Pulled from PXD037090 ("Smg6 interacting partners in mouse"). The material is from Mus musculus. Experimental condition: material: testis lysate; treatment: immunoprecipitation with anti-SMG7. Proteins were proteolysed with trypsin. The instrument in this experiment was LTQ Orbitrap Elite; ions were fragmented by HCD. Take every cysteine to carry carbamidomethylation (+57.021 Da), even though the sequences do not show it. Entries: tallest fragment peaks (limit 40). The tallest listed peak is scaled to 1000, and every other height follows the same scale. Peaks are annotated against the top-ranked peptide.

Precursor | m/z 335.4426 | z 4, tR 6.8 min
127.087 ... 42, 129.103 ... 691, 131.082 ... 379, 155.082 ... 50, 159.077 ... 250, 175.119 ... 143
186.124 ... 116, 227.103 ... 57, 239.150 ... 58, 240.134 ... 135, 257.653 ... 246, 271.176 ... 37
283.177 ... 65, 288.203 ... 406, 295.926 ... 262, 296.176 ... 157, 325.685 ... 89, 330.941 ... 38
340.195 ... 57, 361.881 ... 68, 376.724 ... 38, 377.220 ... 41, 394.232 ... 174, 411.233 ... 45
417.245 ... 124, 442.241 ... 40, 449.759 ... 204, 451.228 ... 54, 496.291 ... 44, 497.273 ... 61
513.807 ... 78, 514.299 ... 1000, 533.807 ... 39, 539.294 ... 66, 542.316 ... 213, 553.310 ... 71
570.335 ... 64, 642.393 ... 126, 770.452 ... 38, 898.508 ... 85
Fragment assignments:
mz,ion
175.119,y1
288.203,y2
417.245,y3
514.299,y4
257.653,y4++
642.393,y5
770.452,y6
898.508,y8
449.759,y8++
513.807,y9++
542.316,y10++
361.881,y10+++
394.232,y11+++
295.926,y11++++
159.077,b2
271.176,y2-NH3
496.291,y4-H2O
497.273,y4-NH3
376.724,y6-H2O++
377.220,y6-NH3++
533.807,y10-NH3++
131.082,a2
330.941,precursor-H2O++++
127.087,internal-PG-CO
155.082,internal-PG
186.124,internal-GK
227.103,internal-PE
283.177,internal-PGK
411.233,internal-PGKGA
539.294,internal-PGKGAQ
296.176,y11++++ isotope
Best match: GTPGKGAQKPELR (99%)
Bond coverage: 10 of 12 | Precursor neutral mass: 1337.741 Da | Stretches of unproven order: G1-T2, G6-A7